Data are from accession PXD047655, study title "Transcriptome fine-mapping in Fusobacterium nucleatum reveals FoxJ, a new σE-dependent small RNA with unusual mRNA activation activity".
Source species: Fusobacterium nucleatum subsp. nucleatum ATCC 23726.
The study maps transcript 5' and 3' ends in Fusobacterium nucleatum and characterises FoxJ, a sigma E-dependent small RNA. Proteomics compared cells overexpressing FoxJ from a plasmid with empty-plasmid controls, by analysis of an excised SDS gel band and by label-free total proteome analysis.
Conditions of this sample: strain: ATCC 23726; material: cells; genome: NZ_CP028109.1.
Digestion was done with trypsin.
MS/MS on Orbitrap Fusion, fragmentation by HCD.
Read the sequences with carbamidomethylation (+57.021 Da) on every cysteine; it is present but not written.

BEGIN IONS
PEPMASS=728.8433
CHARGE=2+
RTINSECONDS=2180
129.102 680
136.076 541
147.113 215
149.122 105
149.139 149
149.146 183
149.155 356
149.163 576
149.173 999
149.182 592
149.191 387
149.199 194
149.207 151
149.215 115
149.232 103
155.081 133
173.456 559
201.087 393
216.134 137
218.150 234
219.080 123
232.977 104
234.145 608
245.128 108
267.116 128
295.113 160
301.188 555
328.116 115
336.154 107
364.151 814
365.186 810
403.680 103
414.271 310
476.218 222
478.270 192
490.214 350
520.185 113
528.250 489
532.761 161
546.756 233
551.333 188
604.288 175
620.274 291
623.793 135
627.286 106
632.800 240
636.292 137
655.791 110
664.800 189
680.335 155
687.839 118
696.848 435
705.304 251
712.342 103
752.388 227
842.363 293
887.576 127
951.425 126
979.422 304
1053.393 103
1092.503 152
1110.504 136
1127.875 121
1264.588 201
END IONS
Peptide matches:
* KGPFCDHHLM[Oxidation]AK (99%)
Chemical formula: C63H97N19O17S2 | Bonds covered: 8 of 11 | Residues whose order the peaks leave open: P3-D6
Fragment assignments: 129.102: y1-H2O, 147.113: y1, 218.150: y2, 301.188: y3-CH4SO, 365.186: y3, 414.271: y4-CH4SO, 478.270: y4, 490.214: b8++, 520.185: internal-PFCD, 546.756: b9++, 551.333: y5-CH4SO, 604.288: y10-CH4SO++, 620.274: b10++, 627.286: y10-H2O++, 632.800: y11-CH4SO++, 636.292: y10++, 655.791: b11++, 664.800: y11++, 696.848: parent-CH4SO++, 705.304: b6, 752.388: y6, 842.363: b7, 951.425: a8, 979.422: b8, 1092.503: b9, 1264.588: y11-CH4SO